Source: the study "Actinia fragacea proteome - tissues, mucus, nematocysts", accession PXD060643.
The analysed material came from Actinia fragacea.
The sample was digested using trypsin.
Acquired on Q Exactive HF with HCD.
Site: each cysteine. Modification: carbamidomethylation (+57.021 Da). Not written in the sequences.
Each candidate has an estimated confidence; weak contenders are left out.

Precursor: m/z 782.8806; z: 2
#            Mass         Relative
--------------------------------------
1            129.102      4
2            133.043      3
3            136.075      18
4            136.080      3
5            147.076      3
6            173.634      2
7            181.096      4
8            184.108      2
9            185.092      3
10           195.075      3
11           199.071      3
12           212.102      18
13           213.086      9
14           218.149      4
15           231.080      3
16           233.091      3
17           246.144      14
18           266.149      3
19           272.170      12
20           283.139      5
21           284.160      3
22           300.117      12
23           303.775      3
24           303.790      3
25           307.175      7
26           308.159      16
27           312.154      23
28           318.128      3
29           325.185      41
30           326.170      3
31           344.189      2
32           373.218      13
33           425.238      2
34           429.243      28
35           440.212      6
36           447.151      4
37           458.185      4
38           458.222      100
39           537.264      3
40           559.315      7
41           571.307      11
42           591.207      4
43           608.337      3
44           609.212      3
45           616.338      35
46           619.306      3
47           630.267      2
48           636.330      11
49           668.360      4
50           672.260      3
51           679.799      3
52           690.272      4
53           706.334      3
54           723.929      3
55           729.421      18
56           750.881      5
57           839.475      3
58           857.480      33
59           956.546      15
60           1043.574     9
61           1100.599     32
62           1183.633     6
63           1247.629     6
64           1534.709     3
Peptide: DTTM(ox)GSVQIGSVTPR
Posterior probability: 0.99
Modifications: oxidation on M4
Monoisotopic mass: 1563.7563 Da
Error: -6.1 ppm
Matched intensity: 42%
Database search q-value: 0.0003
From protein: Tauropine dehydrogenase-like (LOC116298753, A0A6P8I762)
Protein positions: 168-182
Residues the ladder does not order: D1-T3, S11-V12, P14-R15
Peak annotations:
272.170	y2
373.218	y3
559.315	y5
616.338	y6
729.421	y7
857.480	y8
429.243	y8^2
956.546	y9
1043.574	y10
1100.599	y11
1247.629	y12
318.128	b3
609.212	b6
839.475	y8-H2O
1183.633	y12-CH4SO
199.071	b2-H2O
300.117	b3-H2O
447.151	b4-H2O
458.185	b5-CH4SO
591.207	b6-H2O
690.272	b7-H2O
750.881	precursor-CH4SO^2